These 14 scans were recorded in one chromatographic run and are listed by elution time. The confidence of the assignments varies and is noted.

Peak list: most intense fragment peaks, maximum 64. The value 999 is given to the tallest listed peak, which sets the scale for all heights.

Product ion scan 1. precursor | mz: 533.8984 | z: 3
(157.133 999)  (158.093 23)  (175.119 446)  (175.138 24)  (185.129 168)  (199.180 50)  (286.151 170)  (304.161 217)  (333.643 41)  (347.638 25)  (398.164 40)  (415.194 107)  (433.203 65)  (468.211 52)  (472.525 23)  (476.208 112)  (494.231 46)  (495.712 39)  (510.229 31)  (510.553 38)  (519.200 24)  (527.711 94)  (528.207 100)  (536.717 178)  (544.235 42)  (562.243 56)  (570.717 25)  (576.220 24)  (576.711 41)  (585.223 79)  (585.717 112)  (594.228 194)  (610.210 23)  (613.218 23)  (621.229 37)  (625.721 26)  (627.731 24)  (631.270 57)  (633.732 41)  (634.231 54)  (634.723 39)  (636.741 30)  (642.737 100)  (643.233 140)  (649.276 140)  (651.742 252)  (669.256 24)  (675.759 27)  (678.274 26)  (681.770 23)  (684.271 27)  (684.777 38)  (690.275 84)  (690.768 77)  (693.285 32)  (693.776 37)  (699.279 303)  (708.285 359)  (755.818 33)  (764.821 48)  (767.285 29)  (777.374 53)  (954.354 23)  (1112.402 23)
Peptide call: AIIDDQEKSEEER plus a calcium ion in place of two protons (+37.947 Da), site not determined
How sure: 90%
Matched peaks:
- 157.133: a(2)
- 158.093: y(1)-NH3
- 175.119: y(1)
- 185.129: b(2)
- 286.151: y(2)-H2O
- 304.161: y(2)
- 415.194: y(3)-H2O
- 433.203: y(3)
- 472.525: y(11)+++
- 476.208: b(8)++
- 527.711: y(8)-H2O++
- 528.207: y(8)-NH3++
- 536.717: y(8)++
- 544.235: y(4)-H2O
- 562.243: y(4)
- 585.223: y(9)-H2O++
- 585.717: y(9)-NH3++
- 594.228: y(9)++
- 631.270: y(5)-H2O
- 642.737: y(10)-H2O++
- 643.233: y(10)-NH3++
- 649.276: y(5)
- 651.742: y(10)++
- 699.279: y(11)-H2O++
- 708.285: y(11)++
- 755.818: y(12)-H2O++
- 764.821: y(12)++
- 777.374: y(6)

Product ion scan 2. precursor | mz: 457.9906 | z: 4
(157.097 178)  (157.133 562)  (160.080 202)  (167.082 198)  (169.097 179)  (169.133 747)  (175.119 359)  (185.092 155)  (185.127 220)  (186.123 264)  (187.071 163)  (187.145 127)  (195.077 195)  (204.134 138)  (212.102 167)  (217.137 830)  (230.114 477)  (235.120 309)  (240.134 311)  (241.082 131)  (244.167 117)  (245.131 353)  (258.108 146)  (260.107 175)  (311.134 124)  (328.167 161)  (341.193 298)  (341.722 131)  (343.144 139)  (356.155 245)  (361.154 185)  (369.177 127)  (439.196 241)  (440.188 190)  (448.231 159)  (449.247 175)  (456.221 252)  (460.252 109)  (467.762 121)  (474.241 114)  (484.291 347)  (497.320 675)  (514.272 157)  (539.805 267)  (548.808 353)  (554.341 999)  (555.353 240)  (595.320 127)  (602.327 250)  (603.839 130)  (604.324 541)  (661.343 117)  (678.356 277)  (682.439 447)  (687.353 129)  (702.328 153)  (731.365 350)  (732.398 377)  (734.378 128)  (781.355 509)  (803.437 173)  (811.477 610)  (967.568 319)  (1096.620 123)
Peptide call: IMTQMQEGVEK(+57.02)PRPK
How sure: 70%
Could also be: other, probability 30%
Matched peaks:
- 217.137: a(2)
- 244.167: y(2)
- 245.131: b(2)
- 328.167: b(3)-H2O
- 341.722: y(5)++
- 343.144: int(MTQ-H2O)
- 361.154: int(MTQ)
- 456.221: b(4)-H2O
- 474.241: b(4)
- 484.291: y(8)++
- 497.320: y(4)
- 539.805: y(9)-H2O++
- 548.808: y(9)++
- 603.839: y(10)-H2O++
- 604.324: y(10)-NH3++
- 678.356: y(11)++
- 682.439: y(5)
- 811.477: y(6)
- 967.568: y(8)
- 1096.620: y(9)

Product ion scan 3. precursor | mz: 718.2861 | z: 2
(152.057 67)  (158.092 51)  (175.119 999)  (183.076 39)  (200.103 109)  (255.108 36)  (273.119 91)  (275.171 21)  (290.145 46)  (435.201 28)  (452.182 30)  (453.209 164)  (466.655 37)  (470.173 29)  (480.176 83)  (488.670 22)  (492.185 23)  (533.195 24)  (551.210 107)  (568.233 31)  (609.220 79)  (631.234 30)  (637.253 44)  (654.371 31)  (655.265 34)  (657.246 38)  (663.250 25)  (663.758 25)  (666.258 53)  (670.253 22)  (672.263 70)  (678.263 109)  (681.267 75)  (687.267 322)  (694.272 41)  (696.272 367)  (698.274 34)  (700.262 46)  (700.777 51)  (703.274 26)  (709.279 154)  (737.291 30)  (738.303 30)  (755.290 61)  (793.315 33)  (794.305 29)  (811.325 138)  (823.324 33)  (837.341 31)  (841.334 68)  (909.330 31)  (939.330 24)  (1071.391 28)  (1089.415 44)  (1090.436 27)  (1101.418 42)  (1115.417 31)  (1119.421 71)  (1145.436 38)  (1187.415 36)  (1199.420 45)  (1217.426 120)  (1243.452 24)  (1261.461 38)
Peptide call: AQIEEATSDYDR with a calcium ion in place of two protons (+37.947 Da); the site is not settled
How sure: 90%
Matched peaks:
- 158.092: y(1)-NH3
- 175.119: y(1)
- 183.076: b(2)-NH3
- 200.103: b(2)
- 273.119: y(2)-NH3
- 290.145: y(2)
- 435.201: y(3)-H2O
- 452.182: a(4)
- 453.209: y(3)
- 480.176: b(4)
- 551.210: y(4)-NH3
- 568.233: y(4)
- 609.220: b(5)
- 637.253: y(5)-H2O
- 655.265: y(5)
- 709.279: precursor-H2O++
- 738.303: y(6)-H2O
- 1243.452: b(11)-H2O
- 1261.461: b(11)

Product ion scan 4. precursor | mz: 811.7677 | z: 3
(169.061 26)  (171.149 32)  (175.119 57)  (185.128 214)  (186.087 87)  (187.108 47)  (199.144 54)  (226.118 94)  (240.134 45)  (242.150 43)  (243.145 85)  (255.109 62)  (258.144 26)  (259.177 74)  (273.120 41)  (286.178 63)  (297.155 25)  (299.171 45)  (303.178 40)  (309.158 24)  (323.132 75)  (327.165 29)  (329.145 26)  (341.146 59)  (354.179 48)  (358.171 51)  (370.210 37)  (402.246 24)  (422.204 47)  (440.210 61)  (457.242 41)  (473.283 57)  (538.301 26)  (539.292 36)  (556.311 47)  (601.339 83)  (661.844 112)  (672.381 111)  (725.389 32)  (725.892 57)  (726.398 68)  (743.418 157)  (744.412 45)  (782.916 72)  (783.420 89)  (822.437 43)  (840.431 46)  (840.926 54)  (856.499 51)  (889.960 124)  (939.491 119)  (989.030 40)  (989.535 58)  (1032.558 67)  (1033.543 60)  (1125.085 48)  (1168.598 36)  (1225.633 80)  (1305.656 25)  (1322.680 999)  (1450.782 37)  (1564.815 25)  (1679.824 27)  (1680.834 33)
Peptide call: ALGQSVVVDNKPGGN(-17.03)GTIAAQAVQR
How sure: 70%
Could also be: other, probability 30%
Matched peaks:
- 171.149: int(VV-CO)
- 175.119: y(1)
- 185.128: b(2)
- 186.087: int(GQ)
- 187.108: int(SV)
- 199.144: int(VV)
- 242.150: b(3)
- 243.145: int(NK)
- 255.109: int(GQS-H2O)
- 273.120: int(GQS)
- 286.178: int(SVV)
- 299.171: int(LGQ)
- 303.178: y(2)
- 329.145: int(VDN)
- 358.171: int(DNK)
- 370.210: b(4)
- 402.246: y(3)
- 440.210: b(5)-NH3
- 457.242: b(5)
- 473.283: y(4)
- 538.301: b(6)-H2O
- 539.292: b(6)-NH3
- 556.311: b(6)
- 601.339: y(5)
- 661.844: b(14)++
- 672.381: y(6)
- 725.892: y(15)++
- 726.398: y(7)-NH3
- 743.418: y(7)
- 782.916: y(16)++
- 783.420: y(16)++ M+1
- 840.431: y(17)++
- 840.926: y(17)++ M+1
- 856.499: y(8)
- 889.960: y(18)++
- 939.491: y(19)++
- 989.030: y(20)++
- 989.535: y(20)++ M+1
- 1032.558: y(21)++
- 1125.085: y(23)++
- 1168.598: y(12)
- 1225.633: y(13)
- 1305.656: b(14)-NH3
- 1450.782: y(15)
- 1564.815: y(16)
- 1679.824: y(17)
- 1680.834: y(17) M+1

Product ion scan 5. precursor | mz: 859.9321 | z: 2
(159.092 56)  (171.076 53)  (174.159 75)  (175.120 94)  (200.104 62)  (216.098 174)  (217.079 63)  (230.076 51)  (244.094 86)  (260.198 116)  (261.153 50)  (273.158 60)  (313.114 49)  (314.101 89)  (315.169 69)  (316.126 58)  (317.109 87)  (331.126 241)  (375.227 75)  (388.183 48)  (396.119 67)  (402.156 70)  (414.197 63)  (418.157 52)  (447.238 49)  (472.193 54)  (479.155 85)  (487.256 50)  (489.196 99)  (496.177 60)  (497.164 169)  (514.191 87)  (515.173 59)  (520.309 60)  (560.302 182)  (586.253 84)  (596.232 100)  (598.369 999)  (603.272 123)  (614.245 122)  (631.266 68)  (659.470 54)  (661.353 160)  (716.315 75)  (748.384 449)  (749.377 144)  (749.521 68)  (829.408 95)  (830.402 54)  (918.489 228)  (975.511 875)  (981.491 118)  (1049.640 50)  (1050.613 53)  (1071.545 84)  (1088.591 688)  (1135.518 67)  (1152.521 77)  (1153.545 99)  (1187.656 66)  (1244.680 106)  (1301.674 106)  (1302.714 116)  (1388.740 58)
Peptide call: TNN(+0.98)SGGVLGGISTGQDIK
How sure: 85%
Could also be: TN(+0.98)NSGGVLGGISTGQDIK, probability 10%
The doubt is over which residue is modified.
Matched peaks, assuming the first:
- 216.098: b(2)
- 230.076: int(NN(+0.98))
- 244.094: int(QD)
- 260.198: y(2)
- 313.114: b(3)-H2O
- 314.101: b(3)-NH3
- 315.169: int(GGIS)
- 317.109: int(NN(+0.98)S)
- 331.126: b(3)
- 375.227: y(3)
- 414.197: int(GQDI)
- 418.157: b(4)
- 514.191: b(6)-H2O
- 515.173: b(6)-NH3
- 560.302: y(5)
- 603.272: a(7)
- 614.245: b(7)-NH3
- 631.266: b(7)
- 661.353: y(6)
- 748.384: y(7)
- 918.489: y(9)
- 975.511: y(10)
- 1088.591: y(11)
- 1187.656: y(12)
- 1244.680: y(13)
- 1388.740: y(15)

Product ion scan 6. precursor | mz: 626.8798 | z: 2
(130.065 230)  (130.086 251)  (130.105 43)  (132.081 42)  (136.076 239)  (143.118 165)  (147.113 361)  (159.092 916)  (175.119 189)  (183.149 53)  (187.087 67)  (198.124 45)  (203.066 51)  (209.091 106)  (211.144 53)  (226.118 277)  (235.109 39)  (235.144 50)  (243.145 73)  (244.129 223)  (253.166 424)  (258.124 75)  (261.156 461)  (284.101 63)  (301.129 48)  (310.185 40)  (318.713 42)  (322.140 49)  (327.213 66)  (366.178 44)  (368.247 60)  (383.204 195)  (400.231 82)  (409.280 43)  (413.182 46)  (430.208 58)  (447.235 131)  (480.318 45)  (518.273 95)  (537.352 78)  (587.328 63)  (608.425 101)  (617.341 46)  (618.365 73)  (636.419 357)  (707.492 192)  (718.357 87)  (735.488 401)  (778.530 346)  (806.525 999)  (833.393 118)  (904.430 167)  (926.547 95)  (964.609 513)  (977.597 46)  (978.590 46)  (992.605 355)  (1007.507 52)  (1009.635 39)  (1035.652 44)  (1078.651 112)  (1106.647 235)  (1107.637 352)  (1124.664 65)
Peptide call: (+57.02)-LRPIVVAWNK
How sure: 65%
Could also be: other, probability 35%
Matched peaks:
- 130.086: y(1)-NH3
- 143.118: a(1)
- 147.113: y(1)
- 159.092: immonium W
- 183.149: int(PI-CO)
- 211.144: int(PI)
- 243.145: y(2)-H2O
- 244.129: y(2)-NH3
- 258.124: int(AW)
- 261.156: y(2)
- 301.129: int(WN)
- 310.185: b(2)-NH3
- 318.713: b(5)++
- 327.213: b(2)
- 368.247: b(6)++
- 409.280: int(PIVV)
- 430.208: y(3)-NH3
- 447.235: y(3)
- 480.318: int(PIVVA)
- 518.273: y(4)
- 537.352: b(4)
- 608.425: a(5)
- 617.341: y(5)
- 618.365: precursor-NH3++
- 636.419: b(5)
- 707.492: a(6)
- 735.488: b(6)
- 778.530: a(7)
- 806.525: b(7)
- 926.547: y(8)
- 964.609: a(8)
- 992.605: b(8)
- 1078.651: a(9)
- 1106.647: b(9)

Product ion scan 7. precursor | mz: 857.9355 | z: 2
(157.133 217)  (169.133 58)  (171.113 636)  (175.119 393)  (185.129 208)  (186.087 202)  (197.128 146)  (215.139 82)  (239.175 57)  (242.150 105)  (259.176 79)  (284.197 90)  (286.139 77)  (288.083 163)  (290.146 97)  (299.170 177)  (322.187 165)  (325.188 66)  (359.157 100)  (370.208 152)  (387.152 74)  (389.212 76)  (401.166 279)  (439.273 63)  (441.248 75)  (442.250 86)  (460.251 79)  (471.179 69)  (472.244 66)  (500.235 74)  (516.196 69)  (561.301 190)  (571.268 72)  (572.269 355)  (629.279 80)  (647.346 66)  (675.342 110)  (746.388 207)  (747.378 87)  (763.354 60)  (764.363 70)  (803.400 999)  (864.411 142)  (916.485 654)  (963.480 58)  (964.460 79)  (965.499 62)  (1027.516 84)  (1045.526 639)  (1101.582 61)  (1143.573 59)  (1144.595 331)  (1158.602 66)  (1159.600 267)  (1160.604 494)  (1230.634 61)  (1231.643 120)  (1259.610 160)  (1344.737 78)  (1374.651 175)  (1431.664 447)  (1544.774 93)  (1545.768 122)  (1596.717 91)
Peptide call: AVLGN(+0.98)DVEIGANTAVDR
How sure: 99%
Matched peaks:
- 171.113: b(2)
- 175.119: y(1)
- 186.087: int(AN)
- 242.150: int(IGA)
- 284.197: b(3)
- 286.139: int(LGN(+0.98))
- 288.083: int(GN(+0.98)D)
- 290.146: y(2)
- 387.152: int(GN(+0.98)DV)
- 389.212: y(3)
- 401.166: int(LGN(+0.98)D)
- 460.251: y(4)
- 561.301: y(5)
- 571.268: b(6)
- 675.342: y(6)
- 764.363: y(15)-NH3++
- 803.400: y(8)
- 916.485: y(9)
- 1027.516: y(10)-H2O
- 1045.526: y(10)
- 1144.595: y(11)
- 1374.651: y(13)
- 1431.664: y(14)

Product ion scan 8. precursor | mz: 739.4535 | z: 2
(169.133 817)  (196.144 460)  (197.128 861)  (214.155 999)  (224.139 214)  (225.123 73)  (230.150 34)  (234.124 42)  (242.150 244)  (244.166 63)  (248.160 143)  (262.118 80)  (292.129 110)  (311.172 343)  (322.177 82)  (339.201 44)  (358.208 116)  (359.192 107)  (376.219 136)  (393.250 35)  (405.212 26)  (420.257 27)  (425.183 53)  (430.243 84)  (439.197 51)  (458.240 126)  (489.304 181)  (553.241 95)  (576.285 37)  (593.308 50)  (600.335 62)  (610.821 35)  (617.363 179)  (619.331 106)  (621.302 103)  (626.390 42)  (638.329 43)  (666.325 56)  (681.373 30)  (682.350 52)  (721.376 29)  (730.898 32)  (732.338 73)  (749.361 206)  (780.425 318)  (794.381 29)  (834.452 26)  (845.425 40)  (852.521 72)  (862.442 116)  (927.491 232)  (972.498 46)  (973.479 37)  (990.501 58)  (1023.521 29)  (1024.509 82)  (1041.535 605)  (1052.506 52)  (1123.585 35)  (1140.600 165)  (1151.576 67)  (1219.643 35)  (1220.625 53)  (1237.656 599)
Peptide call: no reliable match

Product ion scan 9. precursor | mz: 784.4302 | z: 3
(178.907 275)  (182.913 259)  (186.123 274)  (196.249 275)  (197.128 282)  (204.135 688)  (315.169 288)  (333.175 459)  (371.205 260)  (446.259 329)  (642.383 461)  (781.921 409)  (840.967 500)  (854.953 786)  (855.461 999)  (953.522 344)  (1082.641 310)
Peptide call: VRDVIALSQQ(+0.98)HGISGFPVLEGK
How sure: 45%
Could also be: VRDVIALSQ(+0.98)QHGISGFPVLEGK, probability 35%; other, probability 20%
The doubt is over which residue is modified.
Matched peaks, assuming the first:
- 186.123: y(2)-H2O
- 197.128: int(PV)
- 204.135: y(2)
- 315.169: y(3)-H2O
- 333.175: y(3)
- 371.205: b(3)
- 446.259: y(4)
- 642.383: y(6)
- 781.921: b(15)++
- 855.461: b(16)++
- 953.522: b(18)++

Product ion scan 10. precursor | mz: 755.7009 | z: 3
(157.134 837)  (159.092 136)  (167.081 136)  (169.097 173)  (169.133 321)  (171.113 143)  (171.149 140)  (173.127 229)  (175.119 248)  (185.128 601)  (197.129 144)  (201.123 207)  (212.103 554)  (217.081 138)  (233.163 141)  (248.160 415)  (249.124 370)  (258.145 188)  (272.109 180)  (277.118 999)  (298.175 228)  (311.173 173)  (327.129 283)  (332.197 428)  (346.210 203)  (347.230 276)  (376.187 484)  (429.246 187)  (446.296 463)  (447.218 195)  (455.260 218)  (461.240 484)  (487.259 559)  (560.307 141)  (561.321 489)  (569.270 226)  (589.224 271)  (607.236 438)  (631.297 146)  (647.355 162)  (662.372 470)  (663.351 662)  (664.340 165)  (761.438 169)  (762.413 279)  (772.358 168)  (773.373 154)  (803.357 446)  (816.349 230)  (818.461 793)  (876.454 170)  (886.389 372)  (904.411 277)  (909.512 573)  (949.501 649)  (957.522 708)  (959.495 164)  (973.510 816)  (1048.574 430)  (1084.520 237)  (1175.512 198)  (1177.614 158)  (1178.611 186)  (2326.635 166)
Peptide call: TN(+0.98)GAFDPVTMGTVPNVGLM(+15.99)AQK
How sure: 90%
Matched peaks:
- 217.081: b(2)
- 258.145: y(2)-NH3
- 298.175: int(PVT)
- 311.173: int(VPN)
- 327.129: b(4)-H2O
- 346.210: y(3)
- 429.246: y(4)-CH4SO
- 455.260: y(9)-CH4SO++
- 487.259: y(9)++
- 589.224: b(6)-H2O
- 607.236: b(6)
- 663.351: y(6)
- 762.413: y(7)
- 803.357: b(8)
- 876.454: y(8)
- 886.389: b(9)-H2O
- 904.411: b(9)
- 909.512: y(9)-CH4SO
- 973.510: y(9)
- 1175.512: b(12)-H2O

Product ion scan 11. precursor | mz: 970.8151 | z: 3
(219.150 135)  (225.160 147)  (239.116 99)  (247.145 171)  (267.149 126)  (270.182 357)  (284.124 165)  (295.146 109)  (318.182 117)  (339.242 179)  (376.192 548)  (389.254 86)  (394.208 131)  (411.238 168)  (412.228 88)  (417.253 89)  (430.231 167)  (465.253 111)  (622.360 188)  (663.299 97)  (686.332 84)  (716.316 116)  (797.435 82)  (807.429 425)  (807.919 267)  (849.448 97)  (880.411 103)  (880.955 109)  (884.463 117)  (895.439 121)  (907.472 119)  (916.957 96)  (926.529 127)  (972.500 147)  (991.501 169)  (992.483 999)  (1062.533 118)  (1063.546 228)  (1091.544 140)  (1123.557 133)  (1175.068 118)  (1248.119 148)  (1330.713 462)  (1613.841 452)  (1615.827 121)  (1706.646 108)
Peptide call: VAVFFTGDELAM(+15.99)PGEPLKPGAIYN(+0.98)SNR
How sure: 80%
Could also be: VAVFFTGDELAM(+15.99)PGEPLKPGAIYNSN(+0.98)R, probability 5%
The doubt is over which residue is modified.
Matched peaks, assuming the first:
- 219.150: int(VF-CO)
- 247.145: int(VF)
- 267.149: int(FF-CO)
- 270.182: b(3)
- 284.124: int(PGE)
- 295.146: int(FF)
- 318.182: int(AVF)
- 339.242: int(PLK)
- 376.192: y(3)
- 417.253: b(4)
- 465.253: int(AVFF)
- 622.360: int(PGEPLK)
- 807.429: y(15)++
- 880.955: y(16)++
- 895.439: y(8)
- 907.472: y(17)-H2O++
- 992.483: y(9)
- 1063.546: b(21)-H2O++
- 1091.544: y(21)-CH4SO++
- 1123.557: y(21)++
- 1330.713: y(12)
- 1613.841: y(15)

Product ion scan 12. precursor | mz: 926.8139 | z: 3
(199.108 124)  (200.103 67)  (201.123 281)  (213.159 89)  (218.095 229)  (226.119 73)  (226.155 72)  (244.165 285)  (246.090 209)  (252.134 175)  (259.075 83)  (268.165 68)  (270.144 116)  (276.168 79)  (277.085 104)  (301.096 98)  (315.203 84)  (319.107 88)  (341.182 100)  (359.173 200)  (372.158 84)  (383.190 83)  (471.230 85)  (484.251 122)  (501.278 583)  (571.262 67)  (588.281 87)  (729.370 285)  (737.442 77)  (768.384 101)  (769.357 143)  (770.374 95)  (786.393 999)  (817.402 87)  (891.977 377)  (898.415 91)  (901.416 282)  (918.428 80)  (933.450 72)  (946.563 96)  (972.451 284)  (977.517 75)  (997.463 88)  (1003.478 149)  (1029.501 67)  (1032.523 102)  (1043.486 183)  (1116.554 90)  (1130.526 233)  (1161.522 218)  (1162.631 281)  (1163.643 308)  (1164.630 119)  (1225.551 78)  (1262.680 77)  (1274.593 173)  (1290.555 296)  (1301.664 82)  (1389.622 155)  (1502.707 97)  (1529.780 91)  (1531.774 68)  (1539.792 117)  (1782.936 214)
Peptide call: DIPTAAEQGLPGVEVK(+57.02)IWHAMYAPK
How sure: 40%
Could also be: other, probability 60%
Matched peaks:
- 201.123: a(2)
- 226.155: y(2)-H2O
- 244.165: y(2)
- 315.203: y(3)
- 817.402: y(7)
- 891.977: y(15)++
- 1003.478: y(8)
- 1032.523: y(18)-NH3++
- 1116.554: y(9)
- 1301.664: y(10)
- 1529.780: y(12)
- 1782.936: y(15)

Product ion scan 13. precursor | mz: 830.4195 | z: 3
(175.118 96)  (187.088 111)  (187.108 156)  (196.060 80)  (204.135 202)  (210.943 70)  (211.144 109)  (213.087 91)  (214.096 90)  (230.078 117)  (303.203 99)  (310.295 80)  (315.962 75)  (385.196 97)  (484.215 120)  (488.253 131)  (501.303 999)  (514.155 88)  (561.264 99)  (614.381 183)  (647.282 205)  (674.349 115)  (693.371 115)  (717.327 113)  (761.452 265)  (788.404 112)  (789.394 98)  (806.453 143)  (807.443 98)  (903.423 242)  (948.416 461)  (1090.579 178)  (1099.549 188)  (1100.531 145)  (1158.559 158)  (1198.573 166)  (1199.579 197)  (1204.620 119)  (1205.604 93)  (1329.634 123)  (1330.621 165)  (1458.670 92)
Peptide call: SVKDMINDPVWNN(+0.98)DVFLPTVGK
How sure: 85%
Could also be: other, probability 15%
Matched peaks:
- 187.108: b(2)
- 204.135: y(2)
- 211.144: int(LP)
- 213.087: int(DP)
- 230.078: int(ND)
- 303.203: y(3)
- 488.253: int(KDMI)
- 501.303: y(5)
- 561.264: b(5)
- 614.381: y(6)
- 674.349: b(6)
- 761.452: y(7)
- 788.404: b(7)
- 903.423: b(8)
- 1090.579: y(10)
- 1099.549: b(10)
- 1204.620: y(11)

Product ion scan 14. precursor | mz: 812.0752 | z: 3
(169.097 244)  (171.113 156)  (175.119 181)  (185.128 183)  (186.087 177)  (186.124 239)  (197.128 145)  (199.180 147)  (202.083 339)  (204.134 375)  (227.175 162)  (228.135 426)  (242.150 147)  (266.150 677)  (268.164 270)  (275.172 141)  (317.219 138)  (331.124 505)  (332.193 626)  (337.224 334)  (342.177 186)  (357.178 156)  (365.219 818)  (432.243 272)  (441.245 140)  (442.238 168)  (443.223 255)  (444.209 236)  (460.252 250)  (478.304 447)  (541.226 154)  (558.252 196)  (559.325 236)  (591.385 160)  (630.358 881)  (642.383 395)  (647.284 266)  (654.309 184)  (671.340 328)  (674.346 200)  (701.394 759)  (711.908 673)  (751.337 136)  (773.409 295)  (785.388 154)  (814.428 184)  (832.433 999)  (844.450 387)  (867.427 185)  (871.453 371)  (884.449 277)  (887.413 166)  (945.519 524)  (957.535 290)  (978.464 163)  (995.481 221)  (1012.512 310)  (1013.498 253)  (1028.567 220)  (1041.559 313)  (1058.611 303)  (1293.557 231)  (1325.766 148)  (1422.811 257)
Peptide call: HLMFETQYNELALAVDAIAER
How sure: 90%
Matched peaks:
- 175.119: y(1)
- 444.209: b(7)++
- 559.325: y(5)
- 647.284: b(10)++
- 674.346: y(6)
- 773.409: y(7)
- 844.450: y(8)
- 887.413: b(7)
- 957.535: y(9)
- 1028.567: y(10)
- 1293.557: b(10)

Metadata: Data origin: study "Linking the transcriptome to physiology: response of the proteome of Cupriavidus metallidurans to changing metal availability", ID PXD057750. The sample analysed here came from Cupriavidus metallidurans CH34. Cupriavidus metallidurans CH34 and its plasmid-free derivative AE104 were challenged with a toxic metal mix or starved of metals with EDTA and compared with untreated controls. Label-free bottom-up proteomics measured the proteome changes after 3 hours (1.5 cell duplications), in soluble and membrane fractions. Sample conditions: medium: Tris-buffered mineral salt medium with sodium gluconate. Enzymatic digestion was performed using trypsin. Acquisition details: instrument Orbitrap Exploris 480, fragmentation HCD.